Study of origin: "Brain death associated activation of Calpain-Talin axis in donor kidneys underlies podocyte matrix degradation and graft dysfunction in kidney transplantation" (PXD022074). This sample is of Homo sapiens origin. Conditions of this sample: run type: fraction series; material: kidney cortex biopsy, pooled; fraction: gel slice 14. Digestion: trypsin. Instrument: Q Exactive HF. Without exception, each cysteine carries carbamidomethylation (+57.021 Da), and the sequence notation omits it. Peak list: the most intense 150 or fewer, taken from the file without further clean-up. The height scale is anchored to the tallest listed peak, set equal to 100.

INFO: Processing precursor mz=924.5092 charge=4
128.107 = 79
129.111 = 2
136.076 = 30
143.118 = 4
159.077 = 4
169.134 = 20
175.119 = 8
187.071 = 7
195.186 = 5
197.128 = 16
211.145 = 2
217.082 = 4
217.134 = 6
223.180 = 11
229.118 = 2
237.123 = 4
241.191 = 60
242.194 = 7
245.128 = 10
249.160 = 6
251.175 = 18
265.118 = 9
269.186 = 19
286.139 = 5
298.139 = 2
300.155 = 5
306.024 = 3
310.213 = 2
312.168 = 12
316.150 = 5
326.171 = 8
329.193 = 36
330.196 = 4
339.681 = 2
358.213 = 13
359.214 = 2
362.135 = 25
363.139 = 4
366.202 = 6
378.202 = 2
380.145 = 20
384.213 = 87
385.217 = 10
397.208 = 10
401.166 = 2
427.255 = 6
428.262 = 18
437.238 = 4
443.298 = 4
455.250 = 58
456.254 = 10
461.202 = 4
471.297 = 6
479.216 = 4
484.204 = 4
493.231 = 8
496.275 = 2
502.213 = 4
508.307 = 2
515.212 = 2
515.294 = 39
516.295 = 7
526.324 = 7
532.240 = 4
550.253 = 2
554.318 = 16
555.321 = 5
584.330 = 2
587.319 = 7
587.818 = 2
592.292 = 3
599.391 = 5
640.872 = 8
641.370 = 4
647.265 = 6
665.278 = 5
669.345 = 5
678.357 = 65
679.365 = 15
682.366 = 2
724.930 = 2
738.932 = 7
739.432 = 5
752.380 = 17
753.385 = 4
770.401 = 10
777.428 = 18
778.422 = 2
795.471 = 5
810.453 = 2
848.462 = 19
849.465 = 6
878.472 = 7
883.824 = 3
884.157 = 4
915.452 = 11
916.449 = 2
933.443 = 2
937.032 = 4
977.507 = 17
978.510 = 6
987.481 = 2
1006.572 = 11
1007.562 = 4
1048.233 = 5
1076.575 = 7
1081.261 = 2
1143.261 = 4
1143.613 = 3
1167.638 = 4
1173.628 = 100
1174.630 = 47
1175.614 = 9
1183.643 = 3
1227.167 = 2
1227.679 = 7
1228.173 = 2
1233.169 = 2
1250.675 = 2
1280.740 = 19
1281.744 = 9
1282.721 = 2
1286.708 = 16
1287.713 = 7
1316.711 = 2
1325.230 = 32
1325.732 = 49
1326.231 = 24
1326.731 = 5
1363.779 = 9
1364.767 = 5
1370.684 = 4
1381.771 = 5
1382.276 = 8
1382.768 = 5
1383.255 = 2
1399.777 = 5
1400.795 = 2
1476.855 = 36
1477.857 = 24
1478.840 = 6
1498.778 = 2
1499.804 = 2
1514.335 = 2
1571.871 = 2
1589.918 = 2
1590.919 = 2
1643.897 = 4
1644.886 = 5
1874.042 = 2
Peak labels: 175.12 is y1 +R; 329.19 is y3 +PG; 428.26 is y4 +V; 515.29 is y5 +S; 678.36 is y6 +Y; 339.68 is y6++; 777.43 is y7 +V; 848.46 is y8 +A; 977.51 is y9 +E; 1076.58 is y10 +V; 1173.63 is y11 +P; 587.32 is y11++; 1286.71 is y12 +L; 1643.90 is y15 +PFL; 1007.56 is y18++ +LEK; 1227.17 is y22++; 1325.23 is y24++ +PV; 883.82 is y24+++; 1381.77 is y25++ +I; 269.19 is b2 +[Acetyl]-LL; 384.21 is b3 +D; 455.25 is b4 +A; 554.32 is b5 +V; 669.35 is b6 +D; 770.40 is b7 +T; 312.17 is y3-NH3; 251.18 is b2-H2O; 366.20 is b3-H2O; 437.24 is b4-H2O; 752.38 is b7-H2O; 915.45 is b8-H2O; 128.11 is a1; 241.19 is a2; 427.26 is a4; 526.32 is a5; 159.08 is int(DA-CO); 169.13 is int(PV-CO); 187.07 is int(DA); 197.13 is int(PV); 211.15 is int(IP); 217.08 is int(DT); 217.13 is int(PF-CO); 229.12 is int(LD); 237.12 is int(TY-CO); 245.13 is int(PF); 265.12 is int(TY); 286.14 is int(DAV); 298.14 is int(VDT-H2O); 300.16 is int(LDA); 310.21 is int(IPV); 316.15 is int(VDT); 326.17 is int(PVE); 358.21 is int(PFL); 362.14 is int(DTY-H2O); 378.20 is int(TYI); 380.15 is int(DTY); 385.22 is int(RDL); 397.21 is int(PVEA); 401.17 is int(DAVD); 456.25 is int(ARDL); 471.30 is int(PFLL); 479.22 is int(VDTY); 493.23 is int(DTYI); 496.28 is int(PVEAV); 136.08 is Imm-Y; 129.11 is a1 iso1; 242.19 is a2 iso1; 330.20 is y3 iso1; 359.21 is int(PFL) iso1; 363.14 is int(DTY-H2O) iso1; 516.30 is y5 iso1; 555.32 is b5 iso1; 587.82 is y11++ iso1; 679.37 is y6 iso1; 753.39 is b7-H2O iso1; 849.47 is y8 iso1; 884.16 is y24+++ iso1; 916.45 is b8-H2O iso1; 978.51 is y9 iso1; 1174.63 is y11 iso1; 1287.71 is y12 iso1; 1325.73 is y24++ iso1; 1326.23 is y24++ iso2; 1326.73 is y24++ iso3; 1382.28 is y25++ iso1; 1382.77 is y25++ iso2
Best candidate: [Acetyl]-LLDAVDTYIPVPARDLEKPFLLPVEAVYSVPGR
Conf.: very likely, 90%
Runners-up: nothing close
Molecular formula: C173H272N40O49 | Theoretical neutral mass: 3694.0022 Da | Cleavages seen: 22 of 32 | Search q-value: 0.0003 | From protein: Elongation factor Tu, mitochondrial (TUFM, P49411) | Position in protein: 242-274 | Taxon: Homo sapiens | Precursor neutral mass: 3694.008 Da | Stretches of unproven order: L1-L2, P10-V11, P12-D15, L16-K18, P19-L21, P31-G32